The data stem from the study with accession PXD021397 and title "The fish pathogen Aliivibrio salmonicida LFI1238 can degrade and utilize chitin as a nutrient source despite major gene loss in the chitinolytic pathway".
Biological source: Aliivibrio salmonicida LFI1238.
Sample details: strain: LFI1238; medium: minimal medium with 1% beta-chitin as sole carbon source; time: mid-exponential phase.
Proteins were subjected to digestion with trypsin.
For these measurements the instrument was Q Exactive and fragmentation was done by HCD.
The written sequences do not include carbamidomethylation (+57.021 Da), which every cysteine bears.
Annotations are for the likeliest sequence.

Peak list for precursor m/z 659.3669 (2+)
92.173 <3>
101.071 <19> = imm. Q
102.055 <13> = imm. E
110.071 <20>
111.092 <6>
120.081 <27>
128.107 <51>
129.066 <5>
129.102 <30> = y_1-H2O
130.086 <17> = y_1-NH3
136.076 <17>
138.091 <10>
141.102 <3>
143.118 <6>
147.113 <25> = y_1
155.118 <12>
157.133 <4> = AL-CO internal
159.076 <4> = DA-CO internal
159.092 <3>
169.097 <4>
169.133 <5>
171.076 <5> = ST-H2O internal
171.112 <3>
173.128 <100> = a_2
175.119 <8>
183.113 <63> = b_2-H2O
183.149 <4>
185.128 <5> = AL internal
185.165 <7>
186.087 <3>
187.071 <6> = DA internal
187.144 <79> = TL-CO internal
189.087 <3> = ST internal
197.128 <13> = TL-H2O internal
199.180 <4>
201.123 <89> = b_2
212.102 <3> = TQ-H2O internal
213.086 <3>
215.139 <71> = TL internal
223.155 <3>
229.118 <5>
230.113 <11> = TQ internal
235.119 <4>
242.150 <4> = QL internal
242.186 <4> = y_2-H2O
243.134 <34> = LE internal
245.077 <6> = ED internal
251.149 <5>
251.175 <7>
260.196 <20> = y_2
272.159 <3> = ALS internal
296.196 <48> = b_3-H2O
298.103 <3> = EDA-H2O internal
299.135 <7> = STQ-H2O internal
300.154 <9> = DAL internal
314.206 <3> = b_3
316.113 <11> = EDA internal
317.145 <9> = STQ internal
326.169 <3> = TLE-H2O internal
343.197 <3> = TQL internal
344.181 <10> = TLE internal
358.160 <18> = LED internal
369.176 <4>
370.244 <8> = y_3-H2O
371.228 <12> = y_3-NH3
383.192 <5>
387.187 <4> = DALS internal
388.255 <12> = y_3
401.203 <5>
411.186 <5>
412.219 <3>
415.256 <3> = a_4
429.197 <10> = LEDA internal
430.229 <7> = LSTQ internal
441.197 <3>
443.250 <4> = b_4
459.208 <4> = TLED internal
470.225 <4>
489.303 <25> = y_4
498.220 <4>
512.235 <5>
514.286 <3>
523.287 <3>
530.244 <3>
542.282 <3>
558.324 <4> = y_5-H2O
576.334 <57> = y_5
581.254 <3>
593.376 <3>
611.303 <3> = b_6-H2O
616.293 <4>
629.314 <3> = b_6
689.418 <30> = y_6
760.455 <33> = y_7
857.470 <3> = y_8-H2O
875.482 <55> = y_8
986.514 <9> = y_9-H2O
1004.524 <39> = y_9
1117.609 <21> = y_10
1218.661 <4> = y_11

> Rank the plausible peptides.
{"VTLEDALSTQLK": "99%"}

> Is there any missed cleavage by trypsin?
No site was missed.

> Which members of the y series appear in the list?
y1, y2, y3, y4, y5, y6, y7, y8, y9, y10 and y11.